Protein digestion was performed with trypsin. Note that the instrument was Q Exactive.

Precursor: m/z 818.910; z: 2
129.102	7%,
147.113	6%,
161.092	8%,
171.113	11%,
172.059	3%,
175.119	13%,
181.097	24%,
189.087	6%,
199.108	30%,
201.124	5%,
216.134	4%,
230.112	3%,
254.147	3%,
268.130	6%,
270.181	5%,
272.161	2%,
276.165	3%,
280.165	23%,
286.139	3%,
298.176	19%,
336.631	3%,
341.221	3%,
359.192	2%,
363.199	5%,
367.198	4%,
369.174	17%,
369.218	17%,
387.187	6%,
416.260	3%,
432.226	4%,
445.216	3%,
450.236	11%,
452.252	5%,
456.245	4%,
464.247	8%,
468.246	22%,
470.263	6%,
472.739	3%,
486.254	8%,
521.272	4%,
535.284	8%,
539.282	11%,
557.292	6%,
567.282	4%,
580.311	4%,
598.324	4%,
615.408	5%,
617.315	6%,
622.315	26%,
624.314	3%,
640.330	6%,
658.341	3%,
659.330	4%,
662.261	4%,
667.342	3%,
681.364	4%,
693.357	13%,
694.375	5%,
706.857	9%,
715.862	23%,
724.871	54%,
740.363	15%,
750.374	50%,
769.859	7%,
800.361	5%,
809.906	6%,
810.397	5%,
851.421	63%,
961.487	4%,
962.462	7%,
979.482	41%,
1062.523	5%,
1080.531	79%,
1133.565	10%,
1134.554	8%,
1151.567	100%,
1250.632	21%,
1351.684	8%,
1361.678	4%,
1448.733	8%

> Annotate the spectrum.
{"y1": 175.12, "y2": 276.17, "y3": 363.20, "y4": 464.25, "y5": 535.28, "y6": 622.32, "y7": 693.36, "y8": 750.37, "y9": 851.42, "y10": 979.48, "y11": 1080.53, "y12": 1151.57, "y13": 1250.63, "y14": 1351.68, "y15": 1448.73, "y15^2": 724.87, "b2": 189.09, "b3": 286.14, "b4": 387.19, "b5": 486.25, "b6": 557.29, "b7": 658.34, "y10-NH3": 962.46, "y11-H2O": 1062.52, "y12-H2O": 1133.57, "y12-H2O^2": 567.28, "y14-H2O^2": 667.34, "y15-H2O^2": 715.86, "b3-H2O": 268.13, "b4-H2O": 369.17, "b5-H2O": 468.25, "b6-H2O": 539.28, "b7-H2O": 640.33, "a2": 161.09, "a4": 359.19, "parent-H2O^2": 809.91, "parent-NH3^2": 810.40, "int(VA)": 171.11, "int(PT-H2O)": 181.10, "int(PT)": 199.11, "int(TV)": 201.12, "int(TQ)": 230.11, "int(TVA)": 272.16, "int(PTV-H2O)": 280.17, "int(PTV)": 298.18, "int(PTVAT)": 470.26, "int(PTVATQ)": 598.32}

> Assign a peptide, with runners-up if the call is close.
TSPTVATQTGASATSTR
Reliability: confident

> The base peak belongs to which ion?
It is y12 at m/z 1151.567: the last 12 residues (ATQTGASATSTR), charge 1+.

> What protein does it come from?
Protein FAM117B (FAM117B, Q6P1L5, Homo sapiens), residues 105 to 121.

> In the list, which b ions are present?
b2, b3, b4, b5, b6 and b7.

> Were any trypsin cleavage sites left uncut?
The peptide contains none.